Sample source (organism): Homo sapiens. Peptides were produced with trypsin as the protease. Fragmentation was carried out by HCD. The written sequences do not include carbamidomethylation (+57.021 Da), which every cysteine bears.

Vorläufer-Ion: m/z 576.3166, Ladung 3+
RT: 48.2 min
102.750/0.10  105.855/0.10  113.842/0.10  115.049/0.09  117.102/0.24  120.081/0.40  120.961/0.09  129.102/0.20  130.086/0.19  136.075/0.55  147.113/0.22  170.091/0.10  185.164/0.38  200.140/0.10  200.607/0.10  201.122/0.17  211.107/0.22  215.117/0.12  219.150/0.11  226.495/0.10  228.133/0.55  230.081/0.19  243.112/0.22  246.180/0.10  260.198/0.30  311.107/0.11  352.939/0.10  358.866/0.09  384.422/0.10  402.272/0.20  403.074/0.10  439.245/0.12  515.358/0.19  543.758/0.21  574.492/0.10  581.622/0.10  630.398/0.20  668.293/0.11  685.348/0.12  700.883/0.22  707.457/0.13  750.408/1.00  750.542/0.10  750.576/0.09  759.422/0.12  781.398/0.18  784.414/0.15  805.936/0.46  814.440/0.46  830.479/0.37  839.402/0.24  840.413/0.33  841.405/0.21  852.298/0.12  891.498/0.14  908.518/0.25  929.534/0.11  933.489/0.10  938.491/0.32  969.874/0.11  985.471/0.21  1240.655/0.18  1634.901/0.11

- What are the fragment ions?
  750.408 y14++, 228.133 b2, 814.440 y15++, 805.936 y15-NH3++, 260.198 y2, 700.883 y13++, 147.113 y1, 211.107 b2-NH3, 129.102 y1-H2O, 402.272 y4, 130.086 y1-NH3, 515.358 y5, 759.422 y7, 200.140 a2

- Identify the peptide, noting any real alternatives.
  VQVERDGLAEDLAALK (secure)

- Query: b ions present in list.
  b2.